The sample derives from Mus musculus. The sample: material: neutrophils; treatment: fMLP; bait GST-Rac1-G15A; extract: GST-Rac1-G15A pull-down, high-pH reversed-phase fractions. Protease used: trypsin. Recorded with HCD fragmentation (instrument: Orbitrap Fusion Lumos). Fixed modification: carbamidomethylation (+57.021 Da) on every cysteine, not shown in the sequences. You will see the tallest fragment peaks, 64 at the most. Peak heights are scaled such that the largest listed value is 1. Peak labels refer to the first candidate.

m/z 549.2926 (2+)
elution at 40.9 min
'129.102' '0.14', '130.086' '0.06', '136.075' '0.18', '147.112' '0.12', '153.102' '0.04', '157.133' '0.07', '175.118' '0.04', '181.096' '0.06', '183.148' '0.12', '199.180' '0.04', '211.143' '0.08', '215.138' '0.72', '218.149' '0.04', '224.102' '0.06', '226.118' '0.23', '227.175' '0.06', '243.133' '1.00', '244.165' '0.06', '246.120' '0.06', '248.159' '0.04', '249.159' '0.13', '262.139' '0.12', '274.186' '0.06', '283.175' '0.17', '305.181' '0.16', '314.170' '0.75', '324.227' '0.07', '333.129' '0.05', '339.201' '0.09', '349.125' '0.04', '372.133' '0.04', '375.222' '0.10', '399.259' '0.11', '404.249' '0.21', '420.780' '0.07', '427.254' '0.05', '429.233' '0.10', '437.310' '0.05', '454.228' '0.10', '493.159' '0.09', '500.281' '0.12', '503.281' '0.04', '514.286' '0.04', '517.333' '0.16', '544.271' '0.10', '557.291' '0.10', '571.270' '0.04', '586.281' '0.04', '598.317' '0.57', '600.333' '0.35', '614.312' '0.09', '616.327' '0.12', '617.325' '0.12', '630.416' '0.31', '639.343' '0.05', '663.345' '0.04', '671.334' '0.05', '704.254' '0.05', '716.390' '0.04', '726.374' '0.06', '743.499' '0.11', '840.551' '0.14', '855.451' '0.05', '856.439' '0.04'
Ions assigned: 129.102 y1-H2O | 130.086 y1-NH3 | 147.112 y1 | 215.138 a2 | 243.133 b2 | 244.165 y2 | 429.233 b4 | 855.451 y8
ID: LEVSPEAQPK (very strong)
Elemental formula: C48H80N12O17; Monoisotopic mass: 1096.5764 Da; Mass error: -5.3 ppm; Bond coverage: 4 of 9; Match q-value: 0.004; Species: Mus musculus; Neutral mass: 1096.571 Da; Residues whose order the peaks leave open: L1-E2, V3-S4, P5-Q8